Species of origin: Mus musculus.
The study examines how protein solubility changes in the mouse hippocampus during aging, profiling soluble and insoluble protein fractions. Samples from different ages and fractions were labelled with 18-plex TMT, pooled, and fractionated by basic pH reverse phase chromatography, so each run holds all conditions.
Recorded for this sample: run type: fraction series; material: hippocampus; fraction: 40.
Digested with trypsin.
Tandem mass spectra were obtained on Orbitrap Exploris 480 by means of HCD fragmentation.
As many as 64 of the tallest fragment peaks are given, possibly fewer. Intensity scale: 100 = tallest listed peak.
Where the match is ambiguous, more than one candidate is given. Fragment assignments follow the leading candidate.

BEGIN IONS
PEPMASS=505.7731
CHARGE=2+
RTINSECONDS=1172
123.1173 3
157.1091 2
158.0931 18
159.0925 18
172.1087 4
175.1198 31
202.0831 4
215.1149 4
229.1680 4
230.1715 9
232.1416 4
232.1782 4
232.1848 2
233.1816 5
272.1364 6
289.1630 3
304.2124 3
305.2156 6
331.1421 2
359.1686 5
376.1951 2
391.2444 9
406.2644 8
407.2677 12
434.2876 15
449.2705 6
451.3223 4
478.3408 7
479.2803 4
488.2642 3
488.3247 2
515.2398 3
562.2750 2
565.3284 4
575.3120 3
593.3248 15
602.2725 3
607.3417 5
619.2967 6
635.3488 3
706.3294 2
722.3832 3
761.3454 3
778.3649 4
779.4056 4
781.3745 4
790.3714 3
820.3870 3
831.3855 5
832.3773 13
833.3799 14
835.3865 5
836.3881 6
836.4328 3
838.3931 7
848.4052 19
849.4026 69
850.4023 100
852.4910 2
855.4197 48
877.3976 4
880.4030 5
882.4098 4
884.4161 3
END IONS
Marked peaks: 157.11 y1-H2O | 158.09 y1-NH3 | 159.09 immonium W | 175.12 y1 | 202.08 int SGG | 215.11 y2-NH3 | 232.14 y2 | 272.14 y3-NH3 | 289.16 y3 | 305.22 intact tag | 331.14 int GWS | 359.17 y4-NH3 | 376.20 y4 | 449.27 b2 | 562.28 y5 | 602.27 y6-NH3 | 619.30 y6 | 635.35 b3 | 722.38 b4 | 779.41 b5 | 836.43 b6
Rank 1: [+304.2071]-SGWSGGR (prob. 0.99)
Mods: a TMTpro tag on the N-terminus; Chemical formula: C37[13C]7H68N12[15N]2O13; Monoisotopic mass: 1009.5266 Da; Precursor error: +5.0 ppm; Backbone bonds with an ion: 6 of 6; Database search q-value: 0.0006; Protein match: ATP-dependent RNA helicase DDX50 (Ddx50, Q99MJ9); Residues: 677-683; Organism: Mus musculus; Precursor neutral mass: 1009.532 Da